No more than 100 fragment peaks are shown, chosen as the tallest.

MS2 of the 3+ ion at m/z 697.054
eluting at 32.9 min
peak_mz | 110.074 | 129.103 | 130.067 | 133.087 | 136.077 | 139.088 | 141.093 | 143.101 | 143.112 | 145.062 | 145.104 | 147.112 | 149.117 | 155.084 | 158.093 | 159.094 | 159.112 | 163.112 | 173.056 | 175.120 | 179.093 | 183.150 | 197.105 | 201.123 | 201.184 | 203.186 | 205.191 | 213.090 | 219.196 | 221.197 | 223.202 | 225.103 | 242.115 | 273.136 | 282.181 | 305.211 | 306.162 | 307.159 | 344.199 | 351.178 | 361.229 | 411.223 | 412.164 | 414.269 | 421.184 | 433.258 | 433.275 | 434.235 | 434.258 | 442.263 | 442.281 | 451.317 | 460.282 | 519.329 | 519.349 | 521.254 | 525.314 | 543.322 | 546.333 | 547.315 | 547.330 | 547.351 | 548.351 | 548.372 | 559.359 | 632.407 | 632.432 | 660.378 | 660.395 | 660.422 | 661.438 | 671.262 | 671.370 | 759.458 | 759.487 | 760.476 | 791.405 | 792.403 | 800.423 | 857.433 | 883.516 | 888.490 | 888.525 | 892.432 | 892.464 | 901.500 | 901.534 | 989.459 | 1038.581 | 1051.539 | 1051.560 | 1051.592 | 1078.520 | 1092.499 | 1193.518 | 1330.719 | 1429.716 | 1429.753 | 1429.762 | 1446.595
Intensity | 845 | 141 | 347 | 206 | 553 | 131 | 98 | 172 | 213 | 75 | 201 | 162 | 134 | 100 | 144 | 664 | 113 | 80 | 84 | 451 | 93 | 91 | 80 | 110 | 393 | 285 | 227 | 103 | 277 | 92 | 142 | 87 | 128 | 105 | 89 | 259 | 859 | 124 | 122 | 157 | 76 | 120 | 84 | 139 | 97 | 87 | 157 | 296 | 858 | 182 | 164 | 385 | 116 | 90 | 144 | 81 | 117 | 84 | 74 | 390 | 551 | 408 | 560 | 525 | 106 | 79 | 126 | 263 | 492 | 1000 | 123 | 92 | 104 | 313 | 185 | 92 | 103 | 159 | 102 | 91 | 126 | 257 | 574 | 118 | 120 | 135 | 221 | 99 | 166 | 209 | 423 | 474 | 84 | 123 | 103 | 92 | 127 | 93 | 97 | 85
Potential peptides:
1. (+304.21)-ELIPGSHYEVTVVSVR [0.99]
Formula: C87[13C]7H153N24[15N]O28 | Monoisotopic mass: 2088.1522 Da | Bonds covered: 11 of 15 | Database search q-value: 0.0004 | Protein's organism: Felis catus
Annotation:
b3: 660.422
b1: 434.258
imm(H): 110.074
y8: 888.525
imm(Y): 136.077
b2: 547.330
y6: 660.395
y9: 1051.592
y1: 175.120
y7: 759.458
b6: 901.534
b7: 1038.581
y4-H2O: 442.281
a2: 519.349
y1-NH3: 158.093
internal-PGS: 242.115
a3: 632.432
b6-H2O: 883.516
y3-NH3: 344.199
y4: 460.282
y5: 559.359
b10: 1429.762
y13: 1429.753
b9: 1330.719

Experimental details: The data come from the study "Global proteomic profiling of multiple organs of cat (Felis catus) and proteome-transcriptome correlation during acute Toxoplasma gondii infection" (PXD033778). Sample: Felis catus. Sample conditions: time: 7 days post-infection. Enzyme used for proteolysis: trypsin. Instrument of acquisition: TripleTOF 5600.